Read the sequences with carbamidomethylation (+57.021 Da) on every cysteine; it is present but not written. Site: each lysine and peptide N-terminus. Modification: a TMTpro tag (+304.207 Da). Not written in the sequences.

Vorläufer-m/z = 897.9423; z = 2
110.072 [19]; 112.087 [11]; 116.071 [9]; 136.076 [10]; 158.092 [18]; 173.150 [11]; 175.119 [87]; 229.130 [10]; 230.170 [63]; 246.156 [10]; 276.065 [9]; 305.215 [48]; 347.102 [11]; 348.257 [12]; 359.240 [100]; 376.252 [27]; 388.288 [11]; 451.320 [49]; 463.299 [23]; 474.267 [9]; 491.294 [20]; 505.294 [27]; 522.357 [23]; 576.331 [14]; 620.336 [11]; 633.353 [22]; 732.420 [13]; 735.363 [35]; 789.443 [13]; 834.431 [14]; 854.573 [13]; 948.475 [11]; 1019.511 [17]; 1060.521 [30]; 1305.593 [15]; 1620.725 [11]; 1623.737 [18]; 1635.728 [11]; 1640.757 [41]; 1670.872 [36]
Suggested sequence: WEDVNAAACDLAR
How sure: 99%
Chemical formula: C70[13C]7H120N20[15N]2O25S | Calculated mass: 1793.8691 Da | Mass error: +0.5 ppm | Explained intensity: 50% | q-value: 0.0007 | Stretches of unproven order: A7-C9
Annotation:
110.072 [19] = n/a; 112.087 [11] = imm(R-17); 116.071 [9] = n/a; 136.076 [10] = n/a; 158.092 [18] = y_1-17; 173.150 [11] = n/a; 175.119 [87] = y_1; 229.130 [10] = y_2-17; 230.170 [63] = n/a; 246.156 [10] = y_2; 276.065 [9] = internal CD; 305.215 [48] = cleaved tag; 347.102 [11] = internal ACD; 348.257 [12] = n/a; 359.240 [100] = y_3; 376.252 [27] = n/a; 388.288 [11] = n/a; 451.320 [49] = n/a; 463.299 [23] = a_1; 474.267 [9] = y_4; 491.294 [20] = b_1; 505.294 [27] = n/a; 522.357 [23] = n/a; 576.331 [14] = n/a; 620.336 [11] = b_2; 633.353 [22] = n/a; 732.420 [13] = n/a; 735.363 [35] = b_3; 789.443 [13] = n/a; 834.431 [14] = b_4; 854.573 [13] = n/a; 948.475 [11] = b_5; 1019.511 [17] = b_6; 1060.521 [30] = y_10; 1305.593 [15] = n/a; 1620.725 [11] = n/a; 1623.737 [18] = n/a; 1635.728 [11] = n/a; 1640.757 [41] = n/a; 1670.872 [36] = n/a

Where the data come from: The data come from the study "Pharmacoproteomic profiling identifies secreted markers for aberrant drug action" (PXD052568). This sample is of Homo sapiens origin. Proteins were proteolysed with trypsin.